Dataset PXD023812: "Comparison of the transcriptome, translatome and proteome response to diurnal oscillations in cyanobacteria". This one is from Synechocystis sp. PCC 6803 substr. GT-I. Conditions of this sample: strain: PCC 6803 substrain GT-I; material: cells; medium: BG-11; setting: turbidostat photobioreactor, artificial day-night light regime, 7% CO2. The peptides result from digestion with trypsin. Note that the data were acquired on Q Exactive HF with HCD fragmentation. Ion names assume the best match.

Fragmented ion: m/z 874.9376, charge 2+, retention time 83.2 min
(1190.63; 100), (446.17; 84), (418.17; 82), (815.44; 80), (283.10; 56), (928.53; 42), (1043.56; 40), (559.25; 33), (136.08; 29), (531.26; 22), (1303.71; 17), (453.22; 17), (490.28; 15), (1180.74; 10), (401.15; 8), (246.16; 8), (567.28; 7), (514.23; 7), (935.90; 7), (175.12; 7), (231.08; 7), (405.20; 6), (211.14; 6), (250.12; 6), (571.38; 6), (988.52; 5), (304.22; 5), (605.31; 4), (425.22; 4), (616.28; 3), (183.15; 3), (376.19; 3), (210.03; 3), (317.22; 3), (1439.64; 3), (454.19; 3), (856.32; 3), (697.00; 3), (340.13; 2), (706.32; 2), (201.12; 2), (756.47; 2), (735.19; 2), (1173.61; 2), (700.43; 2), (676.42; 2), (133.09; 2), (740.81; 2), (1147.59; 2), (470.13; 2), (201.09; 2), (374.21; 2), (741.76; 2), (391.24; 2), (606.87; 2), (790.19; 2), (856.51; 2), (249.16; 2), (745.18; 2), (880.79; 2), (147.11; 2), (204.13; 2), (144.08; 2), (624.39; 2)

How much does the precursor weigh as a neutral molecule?
(m/z − 1.00728) × 2 = 1747.861 Da.

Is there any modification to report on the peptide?
Yes, this peptide carries cyclisation to pyroglutamate on the N-terminus.

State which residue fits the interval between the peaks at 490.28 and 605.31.
They sit 115.03 apart, and that matches aspartate (D) (residue mass 115.03).

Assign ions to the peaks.
136.08 imm Y, 175.12 y1, 183.15 internal-LP-CO, 211.14 internal-LP, 246.16 y2, 283.10 b3, 376.19 internal-IFD, 418.17 a4, 446.17 b4, 490.28 y4, 531.26 a5, 559.25 b5, 605.31 y5, 706.32 b6, 815.44 y7, 928.53 y8, 1043.56 y9, 1190.63 y10, 1303.71 y11

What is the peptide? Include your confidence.
(pyro)-QGNYIFDLPIDMIAR, 0.99